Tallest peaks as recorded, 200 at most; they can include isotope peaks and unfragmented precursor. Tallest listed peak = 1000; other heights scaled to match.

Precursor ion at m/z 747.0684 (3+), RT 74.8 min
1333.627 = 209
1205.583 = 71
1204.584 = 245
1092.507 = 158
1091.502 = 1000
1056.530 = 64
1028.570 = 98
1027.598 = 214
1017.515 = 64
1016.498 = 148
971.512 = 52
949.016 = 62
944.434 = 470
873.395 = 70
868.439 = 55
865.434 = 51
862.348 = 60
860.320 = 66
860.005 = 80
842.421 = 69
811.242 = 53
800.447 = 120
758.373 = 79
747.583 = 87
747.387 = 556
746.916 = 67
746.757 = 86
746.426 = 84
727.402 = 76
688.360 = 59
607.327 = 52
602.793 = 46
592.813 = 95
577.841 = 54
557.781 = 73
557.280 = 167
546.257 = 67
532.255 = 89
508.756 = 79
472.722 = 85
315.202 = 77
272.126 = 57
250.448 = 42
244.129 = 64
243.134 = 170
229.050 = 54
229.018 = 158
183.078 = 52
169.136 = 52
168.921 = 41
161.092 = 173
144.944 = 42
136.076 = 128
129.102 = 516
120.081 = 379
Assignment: KDTRSLGEEPVGGLGSLLDPAK 90%
Formula: C96H163N27O34
Share of listed intensity explained: 17%
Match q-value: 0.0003
Source protein: SH3 and multiple ankyrin repeat domains protein 3 (SHANK3, Q9BYB0)
Protein positions: 1581-1602
Measured neutral mass: 2238.183 Da
Order not fixed by the main ion series: K1-D2, T3-E9, V11-L14, G15-D19, P20-K22
Fragment ions: 315.20 [y3] | 800.45 [y8] | 244.13 [b2] | 1016.50 [b9] | 508.76 [b9^2] | 557.28 [b10^2] | 129.10 [y1-H2O] | 557.78 [b10^2 isotope]

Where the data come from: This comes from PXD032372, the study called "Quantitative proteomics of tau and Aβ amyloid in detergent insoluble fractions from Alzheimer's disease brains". organism=Homo sapiens. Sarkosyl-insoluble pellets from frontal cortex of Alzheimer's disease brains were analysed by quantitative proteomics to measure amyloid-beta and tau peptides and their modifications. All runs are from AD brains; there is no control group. The sample: material: frontal cortex; clinical group: Alzheimer's disease. The digest was prepared with Lys-N. Mass spectrometer: Orbitrap Eclipse. Fragmentation method: HCD.